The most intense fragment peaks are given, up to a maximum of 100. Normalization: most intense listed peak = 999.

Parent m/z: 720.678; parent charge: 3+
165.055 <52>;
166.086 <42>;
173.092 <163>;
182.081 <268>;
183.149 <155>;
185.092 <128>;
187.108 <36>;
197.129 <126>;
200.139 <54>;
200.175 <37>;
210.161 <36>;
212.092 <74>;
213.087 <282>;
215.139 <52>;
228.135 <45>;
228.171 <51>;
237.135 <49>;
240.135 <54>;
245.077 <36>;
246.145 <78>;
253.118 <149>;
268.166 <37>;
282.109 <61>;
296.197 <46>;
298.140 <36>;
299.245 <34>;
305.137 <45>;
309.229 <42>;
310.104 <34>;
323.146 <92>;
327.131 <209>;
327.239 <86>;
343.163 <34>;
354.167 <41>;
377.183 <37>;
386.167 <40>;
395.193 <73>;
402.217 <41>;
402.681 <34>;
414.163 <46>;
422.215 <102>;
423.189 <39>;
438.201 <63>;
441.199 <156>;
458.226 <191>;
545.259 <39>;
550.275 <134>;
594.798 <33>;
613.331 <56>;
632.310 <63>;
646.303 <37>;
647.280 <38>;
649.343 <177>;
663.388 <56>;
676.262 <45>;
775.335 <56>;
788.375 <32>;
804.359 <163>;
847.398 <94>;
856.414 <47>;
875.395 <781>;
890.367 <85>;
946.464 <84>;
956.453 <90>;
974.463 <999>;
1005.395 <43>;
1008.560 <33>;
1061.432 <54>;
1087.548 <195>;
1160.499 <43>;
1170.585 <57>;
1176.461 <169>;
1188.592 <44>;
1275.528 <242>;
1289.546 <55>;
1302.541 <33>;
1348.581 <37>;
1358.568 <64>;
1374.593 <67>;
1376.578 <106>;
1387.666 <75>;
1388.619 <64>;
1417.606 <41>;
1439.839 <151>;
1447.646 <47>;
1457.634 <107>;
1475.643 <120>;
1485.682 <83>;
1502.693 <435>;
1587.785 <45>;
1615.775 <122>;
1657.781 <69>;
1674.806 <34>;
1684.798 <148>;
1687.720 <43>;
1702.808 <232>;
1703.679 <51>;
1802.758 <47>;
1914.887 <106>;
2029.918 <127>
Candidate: KVVGNDENPRYDDLSPDNL (prob. 99%)
Elemental formula: C91H142N26O35
Theoretical neutral mass: 2159.0131 Da
Intensity explained: 24%
Cleavages seen: 9 of 18
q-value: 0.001
From protein: Aminoacyl-transfer RNA synthetases class-II family profile domain-containing protein (nars-2, Q95PZ8)
Location: 84-102
Protein's organism: Caenorhabditis elegans
Precursor neutral mass: 2159.012 Da
Fragment assignments: b13 1502.693, b15 1702.808, internal PDN 327.131, y4 458.226, y4-NH3 441.199, b15-H2O 1684.798, b14 1615.775, b17 1914.887, b3 327.239, y2 246.145, b12 1387.666, b6 613.331, b2 228.171, b8 856.414, internal SPDN 414.163, y2-H2O 228.135, a14 1587.785, b3-H2O 309.229, internal VGND 386.167, y5 545.259, internal PRYDD 647.280, a2 200.175, b2-H2O 210.161, a3 299.245, y3-H2O 343.163, a15 1674.806

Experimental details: Derived from Caenorhabditis elegans. Conditions of this sample: strain: syp-4::ha(ie29); gfp::cosa-1(meIs8); genotype: HA-tagged SYP-4, GFP-tagged COSA-1; material: meiotic nuclei from germline; time: young adult (48 hours after L1); medium: peptone-enriched nematode growth medium with E. coli OP50; treatment: bait: anti-HA antibody (SYP-4::HA); extract: anti-HA immunoprecipitation, in-gel digestion. The digesting enzyme was chymotrypsin.